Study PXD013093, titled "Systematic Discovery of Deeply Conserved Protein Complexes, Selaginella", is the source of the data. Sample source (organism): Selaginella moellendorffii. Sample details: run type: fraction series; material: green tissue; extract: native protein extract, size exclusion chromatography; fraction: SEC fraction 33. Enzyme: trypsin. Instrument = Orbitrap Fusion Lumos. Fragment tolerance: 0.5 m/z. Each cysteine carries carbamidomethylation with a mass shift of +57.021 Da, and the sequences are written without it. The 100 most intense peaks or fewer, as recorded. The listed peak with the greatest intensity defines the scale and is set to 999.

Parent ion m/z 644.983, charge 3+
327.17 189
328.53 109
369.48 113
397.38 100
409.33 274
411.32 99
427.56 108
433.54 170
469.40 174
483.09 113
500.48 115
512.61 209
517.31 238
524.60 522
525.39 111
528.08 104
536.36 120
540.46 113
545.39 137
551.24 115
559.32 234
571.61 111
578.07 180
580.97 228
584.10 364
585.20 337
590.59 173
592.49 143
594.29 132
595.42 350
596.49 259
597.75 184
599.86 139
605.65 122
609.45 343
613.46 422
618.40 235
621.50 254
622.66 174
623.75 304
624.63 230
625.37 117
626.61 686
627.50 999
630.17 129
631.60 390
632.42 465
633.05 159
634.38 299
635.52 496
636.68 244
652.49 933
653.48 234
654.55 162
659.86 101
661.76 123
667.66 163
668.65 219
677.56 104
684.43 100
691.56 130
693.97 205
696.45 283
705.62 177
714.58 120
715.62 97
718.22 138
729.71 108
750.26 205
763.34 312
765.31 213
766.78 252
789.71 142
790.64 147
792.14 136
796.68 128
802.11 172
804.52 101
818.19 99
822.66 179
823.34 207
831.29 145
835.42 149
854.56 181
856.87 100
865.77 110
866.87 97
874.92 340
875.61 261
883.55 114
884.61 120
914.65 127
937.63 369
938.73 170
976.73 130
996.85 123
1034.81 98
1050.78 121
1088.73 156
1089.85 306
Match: YKEDFSILDGLGADAYR
Reliability: firm, 99%
Formula: C87H129N21O29; Calculated monoisotopic mass: 1931.9265 Da; Backbone bonds with an ion: 8 of 16; Organism: Selaginella moellendorffii; Order not fixed by the main ion series: Y1-D4, F5-I7, G10-L11, A15-R17
Marked peaks:
409.33	y3+ +AYR
524.60	y4+ +D
595.42	y5+ +A
652.49	y6+ +G
822.66	y8+ +GL
937.63	y9+ +D
469.40	y9++
536.36	b4+
883.55	b7+ +FSI
705.62	b13++
763.34	b14++ +D
632.42	b11-H2O++
653.48	y6+ isotope
938.73	y9+ isotope